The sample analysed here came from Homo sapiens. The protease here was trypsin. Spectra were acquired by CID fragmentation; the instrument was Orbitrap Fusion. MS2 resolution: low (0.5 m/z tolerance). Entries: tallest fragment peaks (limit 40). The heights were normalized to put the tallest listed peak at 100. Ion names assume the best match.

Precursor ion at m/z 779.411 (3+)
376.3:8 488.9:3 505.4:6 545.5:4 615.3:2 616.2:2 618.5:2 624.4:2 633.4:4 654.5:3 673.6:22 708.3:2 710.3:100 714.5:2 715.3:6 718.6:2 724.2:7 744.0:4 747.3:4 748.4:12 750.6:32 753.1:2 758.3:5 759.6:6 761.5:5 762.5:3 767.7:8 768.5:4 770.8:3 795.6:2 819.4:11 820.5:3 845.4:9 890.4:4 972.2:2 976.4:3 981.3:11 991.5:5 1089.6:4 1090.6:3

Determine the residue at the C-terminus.
K = lysine.

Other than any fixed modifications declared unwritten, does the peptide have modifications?
Yes. Modification(s): a TMT 6/10/11-plex tag on the N-terminus, acetylation on K6 and a TMT 6/10/11-plex tag on K18.

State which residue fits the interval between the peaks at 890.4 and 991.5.
Observed difference: 101.1. Matching residue: threonine (T). Residue mass: 101.0.

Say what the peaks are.
376.3 = y(1); 505.4 = y(2); 633.4 = y(3); 748.4 = y(4); 819.4 = y(5); 890.4 = y(6); 991.5 = y(7); 624.4 = y(10)++; 845.4 = b(6); 976.4 = b(7); 488.9 = b(7)++; 1089.6 = b(8); 673.6 = b(11)++; 759.6 = b(13)++; 981.3 = b(17)++; 750.6 = b(13)-H2O++; 820.5 = y(5) iso1; 1090.6 = b(8) iso1

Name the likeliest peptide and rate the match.
(+229.16)-DSSVGK(+42.01)MIGQATAADQEK(+229.16), probability 99%

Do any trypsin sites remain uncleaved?
Zero.